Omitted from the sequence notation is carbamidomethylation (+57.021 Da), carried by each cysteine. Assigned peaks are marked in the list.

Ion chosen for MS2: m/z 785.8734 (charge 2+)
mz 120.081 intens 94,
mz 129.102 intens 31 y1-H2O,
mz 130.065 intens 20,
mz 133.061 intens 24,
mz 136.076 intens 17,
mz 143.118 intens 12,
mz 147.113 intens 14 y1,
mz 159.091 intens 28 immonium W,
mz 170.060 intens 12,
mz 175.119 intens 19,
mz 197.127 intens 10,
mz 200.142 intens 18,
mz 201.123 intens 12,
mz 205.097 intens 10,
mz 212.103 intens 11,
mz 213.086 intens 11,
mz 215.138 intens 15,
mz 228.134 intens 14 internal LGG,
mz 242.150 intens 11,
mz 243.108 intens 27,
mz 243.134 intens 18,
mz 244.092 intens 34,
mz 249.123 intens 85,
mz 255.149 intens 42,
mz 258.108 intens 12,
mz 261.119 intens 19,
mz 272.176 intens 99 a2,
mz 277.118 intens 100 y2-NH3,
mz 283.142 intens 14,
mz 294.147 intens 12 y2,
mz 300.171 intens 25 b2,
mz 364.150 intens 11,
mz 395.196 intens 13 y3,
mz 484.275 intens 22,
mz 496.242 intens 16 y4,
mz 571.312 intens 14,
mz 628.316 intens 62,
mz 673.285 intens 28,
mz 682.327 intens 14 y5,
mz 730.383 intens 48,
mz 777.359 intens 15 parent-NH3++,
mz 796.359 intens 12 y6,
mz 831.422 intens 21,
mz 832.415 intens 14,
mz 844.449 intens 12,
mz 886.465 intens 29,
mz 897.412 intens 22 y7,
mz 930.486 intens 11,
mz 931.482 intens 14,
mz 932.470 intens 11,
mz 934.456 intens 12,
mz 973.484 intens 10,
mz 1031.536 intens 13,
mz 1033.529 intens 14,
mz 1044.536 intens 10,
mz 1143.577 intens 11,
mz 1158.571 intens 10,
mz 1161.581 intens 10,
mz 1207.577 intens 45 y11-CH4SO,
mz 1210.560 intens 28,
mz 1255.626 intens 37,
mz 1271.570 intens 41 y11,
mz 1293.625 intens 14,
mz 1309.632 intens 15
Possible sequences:
  WLGGM[+15.9949]LTNWTTM[+15.9949]K [0.99]
Modified residues: oxidation on M5 and oxidation on M12
Monoisotopic mass: 1569.7320 Da
Precursor mass error: +0.2 ppm
Matched intensity: 33%
Backbone bonds with an ion: 8 of 12
Precursor neutral mass: 1569.732 Da
Residues the ladder does not order: W1-L2, G3-L6

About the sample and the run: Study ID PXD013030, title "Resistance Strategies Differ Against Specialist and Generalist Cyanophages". Sample conditions: organism: Synechococcus; treatment: cyanophage infection. Digestion of the proteins employed trypsin. Recorded with HCD fragmentation (instrument: Q Exactive).